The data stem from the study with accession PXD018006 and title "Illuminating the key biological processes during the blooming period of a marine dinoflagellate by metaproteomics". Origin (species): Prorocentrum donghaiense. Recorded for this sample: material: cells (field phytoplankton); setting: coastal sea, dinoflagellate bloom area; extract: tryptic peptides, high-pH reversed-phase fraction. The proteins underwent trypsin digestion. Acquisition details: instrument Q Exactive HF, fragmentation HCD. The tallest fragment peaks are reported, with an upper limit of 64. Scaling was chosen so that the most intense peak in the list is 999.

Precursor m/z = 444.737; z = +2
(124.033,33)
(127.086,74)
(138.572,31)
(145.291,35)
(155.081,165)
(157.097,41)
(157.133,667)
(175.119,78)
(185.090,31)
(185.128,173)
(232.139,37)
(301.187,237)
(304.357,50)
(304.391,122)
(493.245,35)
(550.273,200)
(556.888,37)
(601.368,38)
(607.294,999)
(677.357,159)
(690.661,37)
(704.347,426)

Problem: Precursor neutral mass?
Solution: Take the m/z, subtract 1.00728, multiply what remains by 2, and you get 887.459 Da.

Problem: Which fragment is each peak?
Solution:
127.086 → int PG-28
155.081 → int PG
157.133 → a2
175.119 → y1
185.128 → b2
232.139 → y2
550.273 → y5
607.294 → y6
704.347 → y7

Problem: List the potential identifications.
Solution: LAPGGNFGR
Certainty: 99%

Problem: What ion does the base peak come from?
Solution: That's y6 at m/z 607.294, in other words the last 6 residues (GGNFGR), charge 1+.

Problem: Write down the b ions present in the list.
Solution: b2.

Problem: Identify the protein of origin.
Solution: Large ribosomal subunit protein uL4 C-terminal domain-containing protein (PCOR1329_LOCUS70599, A0ABN9WXH7, Prorocentrum cordatum), residues 241 to 249; the same sequence is also encoded elsewhere (other genes: 3).

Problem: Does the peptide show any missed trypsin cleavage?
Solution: None.